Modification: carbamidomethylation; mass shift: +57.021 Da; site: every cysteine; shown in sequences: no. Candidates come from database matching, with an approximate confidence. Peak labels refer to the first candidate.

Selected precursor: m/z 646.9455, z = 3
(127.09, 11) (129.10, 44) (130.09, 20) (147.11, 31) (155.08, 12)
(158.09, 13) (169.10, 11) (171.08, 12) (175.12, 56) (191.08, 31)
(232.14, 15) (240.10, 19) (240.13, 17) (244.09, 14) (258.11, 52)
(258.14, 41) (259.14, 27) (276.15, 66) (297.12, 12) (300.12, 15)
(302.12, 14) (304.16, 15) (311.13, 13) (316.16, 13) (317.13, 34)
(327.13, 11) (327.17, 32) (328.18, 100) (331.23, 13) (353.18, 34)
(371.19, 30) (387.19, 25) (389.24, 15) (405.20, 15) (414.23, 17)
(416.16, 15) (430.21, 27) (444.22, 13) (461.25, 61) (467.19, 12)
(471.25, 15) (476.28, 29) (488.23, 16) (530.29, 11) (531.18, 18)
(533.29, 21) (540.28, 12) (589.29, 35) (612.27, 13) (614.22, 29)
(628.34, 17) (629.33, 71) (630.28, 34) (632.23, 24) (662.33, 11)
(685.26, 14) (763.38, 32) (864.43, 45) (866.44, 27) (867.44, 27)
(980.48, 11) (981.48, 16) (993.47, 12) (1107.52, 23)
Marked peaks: 129.10 (y1-H2O), 130.09 (y1-NH3), 147.11 (y1), 258.14 (y2-H2O), 276.15 (y2), 302.12 (b2), 387.19 (y3-H2O), 405.20 (y3), 416.16 (b3), 488.23 (y8-H2O(2+)), 531.18 (b4), 533.29 (y4), 614.22 (b5-H2O), 632.23 (b5), 662.33 (y5), 685.26 (b6-H2O), 763.38 (y6), 864.43 (y7), 993.47 (y8), 1107.52 (y9)
Candidate: [+42.0106]-MQNDTAENETTEKEEK
Confidence: very strong, 99%
Alternatives: none in contention
Mods: acetylation on the N-terminus; Molecular formula: C76H123N21O36S; Theoretical neutral mass: 1937.8160 Da; Error: -0.7 ppm; Intensity explained: 32%; Backbone bonds with an ion: 13 of 15; Protein: Caldesmon (CALD1, Q05682); Protein positions: 137-152; Order not shown by the fragments: M1-Q2, A6-E7

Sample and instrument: The sample was taken from Homo sapiens. The peptides come from proteins digested with trypsin. For these spectra the fragmentation method was HCD.